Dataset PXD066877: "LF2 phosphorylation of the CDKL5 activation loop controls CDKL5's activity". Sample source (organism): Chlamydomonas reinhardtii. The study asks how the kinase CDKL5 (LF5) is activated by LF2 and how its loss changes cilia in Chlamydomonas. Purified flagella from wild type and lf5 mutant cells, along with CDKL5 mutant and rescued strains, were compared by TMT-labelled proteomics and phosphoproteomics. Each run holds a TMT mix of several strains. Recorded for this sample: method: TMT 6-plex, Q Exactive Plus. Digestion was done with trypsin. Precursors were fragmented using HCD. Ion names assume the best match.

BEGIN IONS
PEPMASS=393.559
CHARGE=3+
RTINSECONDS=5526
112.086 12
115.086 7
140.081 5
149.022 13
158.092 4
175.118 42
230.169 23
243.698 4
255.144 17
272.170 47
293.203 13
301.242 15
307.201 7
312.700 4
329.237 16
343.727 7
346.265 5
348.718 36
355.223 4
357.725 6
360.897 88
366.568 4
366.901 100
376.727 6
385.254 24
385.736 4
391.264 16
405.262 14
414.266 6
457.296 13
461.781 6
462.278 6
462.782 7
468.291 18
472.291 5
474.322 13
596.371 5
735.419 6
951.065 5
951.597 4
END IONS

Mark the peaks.
prec-H3PO4^3 (360.897), y2 (272.170), y1 (175.118), b4-H3PO4^2 (348.718), y3 (385.254), intact tag (230.169), y4-H3PO4 (468.291), y2-NH3 (255.144), b1 (329.237), a1 (301.242), b5-H3PO4^2 (405.262), b2 (457.296), immonium R-NH3 (112.086), b3^2 (307.201), y6-H3PO4^2 (376.727), b3-NH3 (596.371), y1-NH3 (158.092), y5-H3PO4^2 (312.700)

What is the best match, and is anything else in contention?
(tmt)-VQRT(ph)LPR
Confidence: firm, 99%

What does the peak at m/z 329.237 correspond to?
The ion at m/z 329.237 is b1, corresponding to the first residue (V), charge 1+.

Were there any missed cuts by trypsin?
Missed after R3; count 1.

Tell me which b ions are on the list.
b1, b2 and b3.

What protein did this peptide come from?
Outer dynein arm protein 1 (ODA1, A8JF70), residues 520 to 526.